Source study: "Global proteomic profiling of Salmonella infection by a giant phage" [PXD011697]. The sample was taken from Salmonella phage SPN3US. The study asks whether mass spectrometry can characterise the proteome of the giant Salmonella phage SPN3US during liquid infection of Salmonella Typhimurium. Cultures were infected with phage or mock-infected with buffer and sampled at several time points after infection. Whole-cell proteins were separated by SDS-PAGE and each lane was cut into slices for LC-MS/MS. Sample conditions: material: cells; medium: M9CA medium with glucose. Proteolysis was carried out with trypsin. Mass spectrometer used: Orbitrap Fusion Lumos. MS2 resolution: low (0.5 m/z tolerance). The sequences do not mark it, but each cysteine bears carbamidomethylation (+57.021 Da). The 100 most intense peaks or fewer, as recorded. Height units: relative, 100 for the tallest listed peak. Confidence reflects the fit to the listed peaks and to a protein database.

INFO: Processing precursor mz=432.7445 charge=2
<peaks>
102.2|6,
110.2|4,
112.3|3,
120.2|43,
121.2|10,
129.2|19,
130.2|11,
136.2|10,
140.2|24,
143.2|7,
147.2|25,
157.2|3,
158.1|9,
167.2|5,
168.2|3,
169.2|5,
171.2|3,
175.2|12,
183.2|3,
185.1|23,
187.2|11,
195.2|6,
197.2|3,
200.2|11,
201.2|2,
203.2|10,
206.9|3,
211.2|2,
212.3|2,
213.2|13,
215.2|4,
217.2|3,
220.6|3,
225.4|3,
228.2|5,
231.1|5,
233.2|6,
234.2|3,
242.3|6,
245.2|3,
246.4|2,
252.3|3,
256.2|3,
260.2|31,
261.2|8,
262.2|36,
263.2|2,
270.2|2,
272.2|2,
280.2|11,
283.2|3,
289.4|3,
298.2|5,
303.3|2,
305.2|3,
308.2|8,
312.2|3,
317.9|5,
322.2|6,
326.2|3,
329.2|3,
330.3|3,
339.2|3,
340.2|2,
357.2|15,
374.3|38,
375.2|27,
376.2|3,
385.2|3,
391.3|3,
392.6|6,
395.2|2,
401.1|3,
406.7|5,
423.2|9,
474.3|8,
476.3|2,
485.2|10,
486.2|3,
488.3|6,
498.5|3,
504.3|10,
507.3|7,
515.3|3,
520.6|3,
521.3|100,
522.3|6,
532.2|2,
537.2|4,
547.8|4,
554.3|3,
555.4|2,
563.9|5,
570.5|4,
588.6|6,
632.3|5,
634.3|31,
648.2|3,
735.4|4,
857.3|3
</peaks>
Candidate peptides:
- ETIFNLK (confident)
Molecular formula: C40H65N9O12
Calculated mass: 863.4753 Da
Explained intensity: 39%
Bonds covered: 5 of 6
Precursor neutral mass: 863.474 Da
Matched peaks:
147.2,y1
260.2,y2
374.3,y3
521.3,y4
634.3,y5
231.1,b2
357.2,y3-NH3
504.3,y4-NH3
213.2,b2-H2O
326.2,b3-H2O
203.2,a2
120.2,imm F
522.3,y4+i